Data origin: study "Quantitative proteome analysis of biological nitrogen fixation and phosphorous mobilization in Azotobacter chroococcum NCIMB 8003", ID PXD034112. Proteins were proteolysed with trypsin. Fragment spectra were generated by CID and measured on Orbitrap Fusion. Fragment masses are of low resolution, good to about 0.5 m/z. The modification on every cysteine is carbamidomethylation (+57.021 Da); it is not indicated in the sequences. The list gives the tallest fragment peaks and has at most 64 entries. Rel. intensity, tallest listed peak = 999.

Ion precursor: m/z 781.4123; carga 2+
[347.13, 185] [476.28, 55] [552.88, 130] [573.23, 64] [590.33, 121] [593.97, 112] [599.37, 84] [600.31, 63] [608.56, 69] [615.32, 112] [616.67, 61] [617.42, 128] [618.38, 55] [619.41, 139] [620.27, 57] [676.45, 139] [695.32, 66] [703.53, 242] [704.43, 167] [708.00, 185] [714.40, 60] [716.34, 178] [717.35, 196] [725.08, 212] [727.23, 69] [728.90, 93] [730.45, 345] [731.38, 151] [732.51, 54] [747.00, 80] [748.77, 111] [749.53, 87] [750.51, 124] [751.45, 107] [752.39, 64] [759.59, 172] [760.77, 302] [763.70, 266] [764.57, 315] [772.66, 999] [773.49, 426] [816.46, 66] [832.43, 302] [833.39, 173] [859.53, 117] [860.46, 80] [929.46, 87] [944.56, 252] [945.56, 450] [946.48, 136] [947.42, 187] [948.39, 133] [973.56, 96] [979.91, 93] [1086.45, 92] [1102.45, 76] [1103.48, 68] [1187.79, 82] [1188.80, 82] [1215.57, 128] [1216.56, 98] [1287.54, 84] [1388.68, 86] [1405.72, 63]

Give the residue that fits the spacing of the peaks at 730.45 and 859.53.
The difference is 129.08, which corresponds to glutamate (E), residue mass 129.04.

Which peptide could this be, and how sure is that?
  IPFTRDEINEATR 99%

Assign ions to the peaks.
* 347.13 = y3
* 476.28 = y4
* 573.23 = y5-17
* 590.33 = y5
* 593.97 = y10-18(2+)
* 608.56 = b10(2+)
* 615.32 = b5
* 676.45 = y11(2+)
* 703.53 = y6
* 725.08 = y12(2+)
* 730.45 = b6
* 731.38 = b6 M+1
* 772.66 = prec-18(2+)
* 832.43 = y7
* 833.39 = y7 M+1
* 859.53 = b7
* 860.46 = b7 M+1
* 929.46 = y8-18
* 944.56 = a8
* 947.42 = y8
* 948.39 = y8 M+1
* 1086.45 = b9 or y9-17
* 1215.57 = b10
* 1216.56 = b10 M+1

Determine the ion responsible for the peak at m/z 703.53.
m/z 703.53 is y6: the last 6 residues (INEATR), charge 1+.

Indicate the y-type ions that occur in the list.
y3, y4, y5, y6, y7, y8, y11 and y12.

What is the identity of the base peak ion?
The ion observed at m/z 772.66 is prec-18(2+). It represents the whole peptide after loss of water.